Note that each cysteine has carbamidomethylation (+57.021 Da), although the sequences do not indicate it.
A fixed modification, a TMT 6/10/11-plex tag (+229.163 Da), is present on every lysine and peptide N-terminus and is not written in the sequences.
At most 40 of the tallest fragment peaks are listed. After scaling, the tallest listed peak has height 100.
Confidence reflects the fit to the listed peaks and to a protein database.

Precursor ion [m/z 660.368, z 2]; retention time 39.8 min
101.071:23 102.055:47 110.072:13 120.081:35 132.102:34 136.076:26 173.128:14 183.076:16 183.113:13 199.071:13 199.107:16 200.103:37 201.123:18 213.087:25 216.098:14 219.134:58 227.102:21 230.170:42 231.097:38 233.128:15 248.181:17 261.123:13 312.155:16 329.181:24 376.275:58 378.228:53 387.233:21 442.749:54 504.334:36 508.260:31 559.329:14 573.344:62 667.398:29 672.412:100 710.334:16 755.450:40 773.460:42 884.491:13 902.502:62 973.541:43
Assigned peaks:
  132.10 y1
  219.13 y2
  573.34 b3
  672.41 b4
  773.46 b5
  902.50 b6
  973.54 b7
  201.12 y2-H2O
  329.18 y3-H2O
  755.45 b5-H2O
  884.49 b6-H2O
  101.07 imm(Q)
  102.06 imm(E)
  230.17 intact tag
Leading candidate: ETLVTEAQSL, probability 99%
Molecular formula: C54[13C]4H99N12[15N]O21; Matched intensity: 48%; Bond coverage: 7 of 9; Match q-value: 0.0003; Neutral mass: 1318.721 Da; Specificity: one end was not made by the enzyme; Order not shown by the fragments: E1-L3

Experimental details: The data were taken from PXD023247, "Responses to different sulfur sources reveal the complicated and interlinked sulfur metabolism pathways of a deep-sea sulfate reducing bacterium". Organism of origin: Oceanidesulfovibrio marinus. The sample: run type: fraction series; strain: CS1; material: cells. Digestion enzyme: trypsin. Spectra were acquired by HCD fragmentation; the instrument was Q Exactive Plus.